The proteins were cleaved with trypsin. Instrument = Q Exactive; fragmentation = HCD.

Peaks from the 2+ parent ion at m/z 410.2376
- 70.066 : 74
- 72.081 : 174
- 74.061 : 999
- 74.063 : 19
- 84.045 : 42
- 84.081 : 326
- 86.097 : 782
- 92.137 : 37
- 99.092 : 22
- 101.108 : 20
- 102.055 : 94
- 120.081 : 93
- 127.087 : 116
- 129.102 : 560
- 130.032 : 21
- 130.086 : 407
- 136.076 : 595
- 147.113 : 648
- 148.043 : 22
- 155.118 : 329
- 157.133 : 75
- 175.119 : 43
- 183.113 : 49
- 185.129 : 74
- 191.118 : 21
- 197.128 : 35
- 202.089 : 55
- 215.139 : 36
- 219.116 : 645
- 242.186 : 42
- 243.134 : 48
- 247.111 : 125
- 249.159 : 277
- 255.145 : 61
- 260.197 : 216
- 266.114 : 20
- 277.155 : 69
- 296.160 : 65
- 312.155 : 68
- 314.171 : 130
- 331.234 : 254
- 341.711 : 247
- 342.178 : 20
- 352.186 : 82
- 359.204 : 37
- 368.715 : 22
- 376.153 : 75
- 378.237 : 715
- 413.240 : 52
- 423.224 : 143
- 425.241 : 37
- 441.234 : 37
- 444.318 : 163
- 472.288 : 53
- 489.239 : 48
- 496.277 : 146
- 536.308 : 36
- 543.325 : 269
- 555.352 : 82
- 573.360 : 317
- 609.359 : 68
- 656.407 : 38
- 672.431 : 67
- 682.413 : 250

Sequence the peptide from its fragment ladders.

Charge 2+ and m/z 410.2376 put the neutral mass of the precursor at 818.461 Da.

Start at 19.018 (water plus a proton) and follow the y series from the C-terminus:
y1 147.113: +128.095 = K
y2 260.197: +113.084 = L/I
y3 331.234: +71.037 = A
y4 444.318: +113.084 = L/I
y5 573.360: +129.042 = E
y6 672.431: +99.071 = V
Last y ion to whole peptide (MH+): 147.04 = M(+15.99)

b-ion ladder, read starting at the N-terminus, from a single proton (1.007):
b2 247.111: +246.104 = a mass that would fit M(+15.99) + V
b3 376.153: +129.042 = E
b4 489.239: +113.086 = L/I
Beyond the last b ion, up to the whole peptide (MH+, less water): 312.22 = maybe R + R

Record: peptide M(ox)VEIALK, matched; mass 818.457 Da, calculated. These steps cannot tell L from I.

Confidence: 99%
Assigned peaks:
ion	m/z
Imm-V	72.081
Imm-E-H2O	84.045
Imm-K-NH3	84.081
Imm-L/I	86.097
Imm-K	101.108
Imm-E	102.055
y1-H2O	129.102
y1-NH3	130.086
y1	147.113
b2-CH4SO	183.113
a2	219.116
y2-H2O	242.186
b2	247.111
y2	260.197
EIA-H2O internal	296.160
b3-CH4SO	312.155
EIA internal	314.171
y3	331.234
b3	376.153
p-CH4SO(2+)	378.237
VEIA internal	413.240
b4-CH4SO	425.241
y4	444.318
b4	489.239
b5-CH4SO	496.277
y5-H2O	555.352
y5	573.360
b6-CH4SO	609.359
y6	672.431